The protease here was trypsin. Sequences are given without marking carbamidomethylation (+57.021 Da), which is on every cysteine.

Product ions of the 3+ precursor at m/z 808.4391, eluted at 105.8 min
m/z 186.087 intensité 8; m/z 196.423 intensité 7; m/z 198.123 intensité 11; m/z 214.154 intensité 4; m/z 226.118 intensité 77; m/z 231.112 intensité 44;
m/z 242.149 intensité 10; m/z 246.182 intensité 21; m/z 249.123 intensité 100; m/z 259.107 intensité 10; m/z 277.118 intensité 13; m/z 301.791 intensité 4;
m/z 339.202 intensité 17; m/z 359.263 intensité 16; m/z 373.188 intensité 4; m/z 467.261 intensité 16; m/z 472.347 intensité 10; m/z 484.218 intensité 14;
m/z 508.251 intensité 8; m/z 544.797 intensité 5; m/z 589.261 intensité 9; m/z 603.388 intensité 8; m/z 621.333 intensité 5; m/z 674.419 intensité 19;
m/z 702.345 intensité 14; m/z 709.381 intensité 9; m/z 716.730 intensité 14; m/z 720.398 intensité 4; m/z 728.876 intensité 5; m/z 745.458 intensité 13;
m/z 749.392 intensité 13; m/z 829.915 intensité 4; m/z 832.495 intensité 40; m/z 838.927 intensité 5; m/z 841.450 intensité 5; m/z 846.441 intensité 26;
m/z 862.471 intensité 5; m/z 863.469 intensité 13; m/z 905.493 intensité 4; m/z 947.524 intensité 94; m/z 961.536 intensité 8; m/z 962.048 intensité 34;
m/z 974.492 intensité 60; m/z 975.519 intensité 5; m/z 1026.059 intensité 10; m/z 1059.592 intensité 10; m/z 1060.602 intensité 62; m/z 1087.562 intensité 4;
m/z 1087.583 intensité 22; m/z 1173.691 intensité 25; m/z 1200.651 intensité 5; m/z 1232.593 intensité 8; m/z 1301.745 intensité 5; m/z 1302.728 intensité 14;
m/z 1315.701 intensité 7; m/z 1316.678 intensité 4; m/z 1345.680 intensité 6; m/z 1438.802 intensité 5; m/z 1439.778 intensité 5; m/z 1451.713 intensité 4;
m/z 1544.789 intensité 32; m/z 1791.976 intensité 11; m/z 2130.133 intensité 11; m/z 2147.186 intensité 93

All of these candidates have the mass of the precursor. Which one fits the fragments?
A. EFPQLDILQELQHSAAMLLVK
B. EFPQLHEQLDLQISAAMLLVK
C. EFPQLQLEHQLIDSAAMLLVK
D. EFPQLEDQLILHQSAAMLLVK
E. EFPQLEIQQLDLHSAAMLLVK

Answer C: EFPQLQLEHQLIDSAAMLLVK. How many b and y ions does each candidate match? 10 for A, 11 for B, 15 for C, 10 for D and 11 for E.

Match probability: 99%
Explained peaks:
y2	246.182
y3	359.263
y4	472.347
y5	603.388
y6	674.419
y7	745.458
y8	832.495
y9	947.524
y10	1060.602
y11	1173.691
y12	1301.745
y13	1438.802
y17++	961.536
y19	2147.186
b2	277.118
y16-NH3	1791.976
y19-NH3	2130.133
b2-H2O	259.107
b4-H2O	484.218
b10-H2O	1232.593
b11-H2O	1345.680
a2	249.123
internal-PQ-CO	198.123
internal-QL-CO	214.154
internal-PQ	226.118
internal-QL	242.149
internal-PQL	339.202
internal-FPQ	373.188
internal-PQLQ	467.261
internal-QLEH	508.251
internal-PQLQLE	709.381